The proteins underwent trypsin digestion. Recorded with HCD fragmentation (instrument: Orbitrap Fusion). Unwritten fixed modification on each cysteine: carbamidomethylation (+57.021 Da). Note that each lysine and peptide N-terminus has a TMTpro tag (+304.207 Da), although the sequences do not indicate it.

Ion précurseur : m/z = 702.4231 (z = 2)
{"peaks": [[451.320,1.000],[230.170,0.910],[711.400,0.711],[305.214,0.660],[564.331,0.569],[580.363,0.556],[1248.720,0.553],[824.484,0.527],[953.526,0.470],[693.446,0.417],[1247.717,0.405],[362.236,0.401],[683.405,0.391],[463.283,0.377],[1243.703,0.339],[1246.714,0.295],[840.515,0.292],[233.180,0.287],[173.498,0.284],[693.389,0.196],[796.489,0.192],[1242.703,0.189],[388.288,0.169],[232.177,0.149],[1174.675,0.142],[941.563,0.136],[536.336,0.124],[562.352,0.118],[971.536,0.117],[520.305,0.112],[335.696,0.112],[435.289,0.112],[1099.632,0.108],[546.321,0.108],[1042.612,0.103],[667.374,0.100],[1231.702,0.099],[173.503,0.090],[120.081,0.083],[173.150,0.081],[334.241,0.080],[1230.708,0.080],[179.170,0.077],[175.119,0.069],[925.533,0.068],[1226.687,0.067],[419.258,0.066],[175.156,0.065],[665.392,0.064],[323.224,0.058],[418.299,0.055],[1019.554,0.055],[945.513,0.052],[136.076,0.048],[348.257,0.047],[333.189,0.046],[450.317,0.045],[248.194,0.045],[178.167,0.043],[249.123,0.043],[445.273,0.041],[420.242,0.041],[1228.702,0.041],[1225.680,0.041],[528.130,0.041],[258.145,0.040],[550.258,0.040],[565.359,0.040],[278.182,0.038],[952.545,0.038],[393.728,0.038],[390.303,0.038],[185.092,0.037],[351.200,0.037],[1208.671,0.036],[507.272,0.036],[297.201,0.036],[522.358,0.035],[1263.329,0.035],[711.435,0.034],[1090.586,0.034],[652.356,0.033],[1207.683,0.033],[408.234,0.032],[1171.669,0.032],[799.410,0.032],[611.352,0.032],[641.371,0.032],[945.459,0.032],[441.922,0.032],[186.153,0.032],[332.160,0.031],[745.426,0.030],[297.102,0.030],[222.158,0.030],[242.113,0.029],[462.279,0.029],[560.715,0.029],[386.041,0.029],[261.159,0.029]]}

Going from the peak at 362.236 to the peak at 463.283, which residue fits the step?
Difference 101.047, in line with threonine (T) (residue mass 101.048).

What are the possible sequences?
  GTTFLEK	99%

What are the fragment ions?
F immonium	120.081
int TF	249.123
int FL	261.159
intact tag	305.214
a1	334.241
b1	362.236
a2	435.289
b2-H2O	445.273
y1	451.320
y5-H2O^2	462.279
b2	463.283
a3	536.336
b3-H2O	546.321
y2-H2O	562.352
b3	564.331
y2	580.363
a4	683.405
b4-H2O	693.389
y3	693.446
b4	711.400
a5	796.489
b5	824.484
y4	840.515
a6	925.533
y5	941.563
b6	953.526
y6	1042.612

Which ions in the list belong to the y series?
y1, y2, y3, y4, y5 and y6.